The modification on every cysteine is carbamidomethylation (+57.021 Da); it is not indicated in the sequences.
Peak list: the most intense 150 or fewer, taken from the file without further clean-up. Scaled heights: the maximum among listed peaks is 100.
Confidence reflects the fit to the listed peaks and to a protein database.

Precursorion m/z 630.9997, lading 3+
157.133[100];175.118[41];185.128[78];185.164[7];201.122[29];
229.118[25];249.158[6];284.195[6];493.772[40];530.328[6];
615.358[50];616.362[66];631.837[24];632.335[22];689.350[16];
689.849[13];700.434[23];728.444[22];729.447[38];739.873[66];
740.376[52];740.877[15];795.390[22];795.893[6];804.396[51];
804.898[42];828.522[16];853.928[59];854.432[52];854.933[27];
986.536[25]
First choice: ALVETDGDFDKAVEILR
Confidence: 0.99
Competing matches: -
Monoisotopic mass: 1889.9735 Da
Cleavages seen: 8 of 16
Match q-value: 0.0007
Neutral mass: 1889.977 Da
Marked peaks:
- 157.133: a2
- 175.118: y1
- 185.128: b2
- 201.122: int(VE-CO)
- 229.118: int(VE)
- 284.195: b3
- 530.328: y4
- 689.350: y12++
- 689.849: y12++ iso1
- 700.434: y6
- 739.873: y13++
- 740.376: y13++ iso1
- 740.877: y13++ iso2
- 795.390: y14-H2O++
- 795.893: y14-H2O++ iso1
- 804.396: y14++
- 804.898: y14++ iso1
- 828.522: y7
- 853.928: y15++
- 854.432: y15++ iso1
- 854.933: y15++ iso2

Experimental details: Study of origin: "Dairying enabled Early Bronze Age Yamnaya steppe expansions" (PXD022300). Protease used: trypsin. Instrument | Q Exactive HF.